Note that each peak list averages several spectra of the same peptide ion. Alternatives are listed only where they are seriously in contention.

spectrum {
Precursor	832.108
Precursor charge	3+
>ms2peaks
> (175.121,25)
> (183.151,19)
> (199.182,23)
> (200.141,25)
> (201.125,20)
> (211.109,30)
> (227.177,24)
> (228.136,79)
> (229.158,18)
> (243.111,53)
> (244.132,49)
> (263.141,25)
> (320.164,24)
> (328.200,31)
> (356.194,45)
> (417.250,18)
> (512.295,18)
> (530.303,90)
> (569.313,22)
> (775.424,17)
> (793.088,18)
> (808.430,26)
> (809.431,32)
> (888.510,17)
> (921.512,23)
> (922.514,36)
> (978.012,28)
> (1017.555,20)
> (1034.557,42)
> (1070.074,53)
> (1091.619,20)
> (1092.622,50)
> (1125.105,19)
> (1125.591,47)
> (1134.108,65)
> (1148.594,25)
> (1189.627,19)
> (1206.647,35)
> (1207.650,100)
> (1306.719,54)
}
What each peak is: 199.18 = internal-LL-CO, 200.14 = a2, 211.11 = b2-NH3, 227.18 = internal-LL, 228.14 = b2, 328.20 = a3, 356.19 = b3, 775.42 = y6, 888.51 = y7, 978.01 = y16 2+, 1017.56 = y8, 1034.56 = y17 2+, 1070.07 = y18 2+, 1125.11 = y19-H2O 2+, 1125.59 = y19-NH3 2+, 1134.11 = y19 2+, 1148.59 = y9, 1189.63 = y20-NH3 2+
Assignment: VQQAIDTITLLQMEIEELKEK, carrying a sodium ion in place of a proton (+21.982 Da) at an undetermined site
Reliability: 90%
Protein match: Cell division protein ZapB (zapB, P0AF36) | Protein positions: 15-35 | Species: Escherichia coli

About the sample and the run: Material from Escherichia coli was analysed. The fragments were produced by HCD.